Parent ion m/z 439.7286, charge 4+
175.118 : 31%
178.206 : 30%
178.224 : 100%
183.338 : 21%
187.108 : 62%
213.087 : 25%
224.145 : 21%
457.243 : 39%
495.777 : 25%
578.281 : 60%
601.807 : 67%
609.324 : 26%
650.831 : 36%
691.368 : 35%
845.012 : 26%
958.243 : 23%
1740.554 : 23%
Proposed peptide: DVK[GG]PPDLWIHHER
Confidence: 0.99
Also possible: nothing close
Bonds covered: 6 of 12
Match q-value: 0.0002
Protein: Neogenin (NEO1, Q92859)
Protein's organism: Homo sapiens
Precursor neutral mass: 1754.885 Da
Residues whose order the peaks leave open: D1-K3, P5-D6, L7-W8, H10-E12
Assigned peaks: 175.118: y1; 578.281: y4; 691.368: y5; 495.777: y7(2+); 601.807: y9(2+); 457.243: b3; 187.108: a2; 213.087: internal PD

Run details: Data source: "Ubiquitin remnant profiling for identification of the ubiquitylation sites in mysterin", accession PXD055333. This sample is of Homo sapiens origin. Conditions of this sample: strain: HEK293T; material: cells; extract: K-ε-GG ubiquitin remnant peptide enrichment. The proteins underwent trypsin digestion. MS instrument: Orbitrap Fusion Lumos | fragmentation: HCD.